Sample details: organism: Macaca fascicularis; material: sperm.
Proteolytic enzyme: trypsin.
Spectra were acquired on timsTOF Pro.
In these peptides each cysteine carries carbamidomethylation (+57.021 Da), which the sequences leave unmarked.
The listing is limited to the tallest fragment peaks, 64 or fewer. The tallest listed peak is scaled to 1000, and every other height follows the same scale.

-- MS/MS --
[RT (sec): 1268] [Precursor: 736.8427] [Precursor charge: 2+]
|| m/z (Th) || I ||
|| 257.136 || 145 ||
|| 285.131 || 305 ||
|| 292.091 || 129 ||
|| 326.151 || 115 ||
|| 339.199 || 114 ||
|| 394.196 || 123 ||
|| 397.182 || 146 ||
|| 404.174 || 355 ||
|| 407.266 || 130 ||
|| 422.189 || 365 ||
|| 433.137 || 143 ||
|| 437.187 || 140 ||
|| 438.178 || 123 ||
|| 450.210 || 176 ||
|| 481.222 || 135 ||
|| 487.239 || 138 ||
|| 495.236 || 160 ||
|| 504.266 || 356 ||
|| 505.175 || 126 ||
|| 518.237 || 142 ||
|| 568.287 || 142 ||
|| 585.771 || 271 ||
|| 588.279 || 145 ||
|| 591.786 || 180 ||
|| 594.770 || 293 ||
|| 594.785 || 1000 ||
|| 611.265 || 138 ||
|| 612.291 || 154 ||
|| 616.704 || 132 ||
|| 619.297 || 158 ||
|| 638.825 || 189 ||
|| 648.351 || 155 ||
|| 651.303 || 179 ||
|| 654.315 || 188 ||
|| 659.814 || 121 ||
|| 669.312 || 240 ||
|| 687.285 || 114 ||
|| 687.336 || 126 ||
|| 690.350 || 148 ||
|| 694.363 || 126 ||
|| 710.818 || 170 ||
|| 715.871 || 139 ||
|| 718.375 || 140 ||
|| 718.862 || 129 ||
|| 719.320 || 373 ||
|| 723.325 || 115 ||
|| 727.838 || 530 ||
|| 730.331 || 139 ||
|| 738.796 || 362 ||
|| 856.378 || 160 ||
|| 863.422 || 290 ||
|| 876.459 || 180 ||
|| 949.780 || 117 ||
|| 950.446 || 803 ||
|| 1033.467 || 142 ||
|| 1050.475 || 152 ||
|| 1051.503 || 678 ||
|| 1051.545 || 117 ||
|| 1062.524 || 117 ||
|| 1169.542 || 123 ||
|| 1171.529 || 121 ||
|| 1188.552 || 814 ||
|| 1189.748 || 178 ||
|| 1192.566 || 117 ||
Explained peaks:
504.266  y4
619.297  y5
863.422  y7
950.446  y8
1051.503  y9
1188.552  y10
594.785  y10^2
285.131  b2
422.189  b3
1169.542  b10
487.239  y4-NH3
1033.467  y9-H2O
1171.529  y10-NH3
585.771  y10-H2O^2
659.814  y11-NH3^2
404.174  b3-H2O
257.136  a2
394.196  a3
727.838  parent-H2O^2
Candidate: HFHTSIMDLSER
Assignment confidence: secure, 99%
Lower-ranked matches: none
Modified residues: none
Cleavages seen: 7 of 11
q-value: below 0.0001
Neutral mass: 1471.671 Da